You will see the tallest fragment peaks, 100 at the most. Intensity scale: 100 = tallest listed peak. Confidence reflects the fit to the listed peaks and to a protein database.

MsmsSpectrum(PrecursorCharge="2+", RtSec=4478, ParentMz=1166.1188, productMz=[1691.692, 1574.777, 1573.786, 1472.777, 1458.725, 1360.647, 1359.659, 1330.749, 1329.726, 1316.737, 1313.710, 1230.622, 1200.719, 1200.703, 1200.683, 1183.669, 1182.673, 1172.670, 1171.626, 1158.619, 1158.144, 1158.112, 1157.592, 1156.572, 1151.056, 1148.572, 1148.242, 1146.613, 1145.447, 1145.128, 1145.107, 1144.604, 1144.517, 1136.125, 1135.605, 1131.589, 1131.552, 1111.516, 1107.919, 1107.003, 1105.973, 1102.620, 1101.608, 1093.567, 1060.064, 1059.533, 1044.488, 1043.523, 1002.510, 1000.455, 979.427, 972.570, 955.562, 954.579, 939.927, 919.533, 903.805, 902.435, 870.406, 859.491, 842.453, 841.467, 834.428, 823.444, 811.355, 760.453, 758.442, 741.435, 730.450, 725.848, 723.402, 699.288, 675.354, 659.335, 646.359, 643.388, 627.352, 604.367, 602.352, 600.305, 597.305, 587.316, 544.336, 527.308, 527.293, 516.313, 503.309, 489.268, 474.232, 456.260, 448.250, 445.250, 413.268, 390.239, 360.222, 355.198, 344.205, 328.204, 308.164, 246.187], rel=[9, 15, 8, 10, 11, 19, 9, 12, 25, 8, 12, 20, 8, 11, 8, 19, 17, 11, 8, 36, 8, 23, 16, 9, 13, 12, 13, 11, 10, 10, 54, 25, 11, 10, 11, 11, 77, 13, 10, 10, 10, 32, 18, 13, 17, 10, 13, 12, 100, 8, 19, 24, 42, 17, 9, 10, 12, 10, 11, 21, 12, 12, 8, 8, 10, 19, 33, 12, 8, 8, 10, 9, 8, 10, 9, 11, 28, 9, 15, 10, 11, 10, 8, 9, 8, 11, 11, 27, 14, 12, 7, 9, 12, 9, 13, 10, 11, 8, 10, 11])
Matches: {"(carb)-TLTGKTITLEVEPSDTIENVK": "leaning, 70%", "other": "doubtful, 30%"}
Ions assigned:
360.222  y3
489.268  y4
602.352  y5
627.352  b6-H2O
730.450  a7
758.442  b7
841.467  b8-H2O
842.453  b8-NH3
859.491  b8
954.579  b9-H2O
955.562  b9-NH3
972.570  b9
1002.510  y9
1043.523  b19²⁺
1101.608  b10
1131.552  y10
1157.592  precursor-NH3²⁺
1182.673  b11-H2O
1183.669  b11-NH3
1200.683  b11
1230.622  y11
1329.726  b12
1359.659  y12
1573.786  y14
1574.777  y14 M+1

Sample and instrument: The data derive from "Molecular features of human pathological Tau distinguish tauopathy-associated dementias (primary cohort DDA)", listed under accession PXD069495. In terms of species, the sample is from Homo sapiens. Experimental condition: material: cerebral cortex; clinical group: chronic traumatic encephalopathy; extract: sarkosyl-insoluble fraction. The protease used was trypsin. Note that the instrument was timsTOF Pro.